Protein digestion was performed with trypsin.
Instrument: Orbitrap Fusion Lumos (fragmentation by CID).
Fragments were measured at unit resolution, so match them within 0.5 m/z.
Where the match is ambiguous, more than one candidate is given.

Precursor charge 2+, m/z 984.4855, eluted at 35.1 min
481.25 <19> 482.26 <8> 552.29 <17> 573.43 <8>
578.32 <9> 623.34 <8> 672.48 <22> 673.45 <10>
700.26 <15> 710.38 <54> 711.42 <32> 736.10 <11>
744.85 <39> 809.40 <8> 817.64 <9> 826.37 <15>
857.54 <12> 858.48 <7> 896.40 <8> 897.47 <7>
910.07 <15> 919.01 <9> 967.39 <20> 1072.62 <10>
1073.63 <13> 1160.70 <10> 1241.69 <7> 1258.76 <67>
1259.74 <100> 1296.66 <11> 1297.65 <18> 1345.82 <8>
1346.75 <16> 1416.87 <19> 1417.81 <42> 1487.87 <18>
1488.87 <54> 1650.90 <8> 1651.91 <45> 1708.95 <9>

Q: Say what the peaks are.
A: 481.25 y4; 552.29 y5 +A; 623.34 y6 +A; 710.38 y7 +S; 809.40 y8 +V; 896.40 y9 +S; 1296.66 y13; 573.43 b3 +(tmt)-QTN; 672.48 b4 +V; 857.54 b6 +GQ; 1072.62 b8 +NT; 1258.76 b10 +SV; 1345.82 b11 +S; 1416.87 b12 +A; 1487.87 b13 +A; 1650.90 b14 +Y; 1241.69 b10-17; 482.26 y4 isotope; 673.45 b4 isotope; 711.42 y7 isotope; 858.48 b6 isotope

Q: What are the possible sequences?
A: (tmt)-QTNVGQNTSVSAAYGQN, secure

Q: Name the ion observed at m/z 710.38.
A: Identity of m/z 710.38: y7 - the last 7 residues (SAAYGQN), charge 1+.

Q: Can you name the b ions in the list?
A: b3, b4, b6, b8, b10, b11, b12, b13 and b14.

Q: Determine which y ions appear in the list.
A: y4, y5, y6, y7, y8, y9 and y13.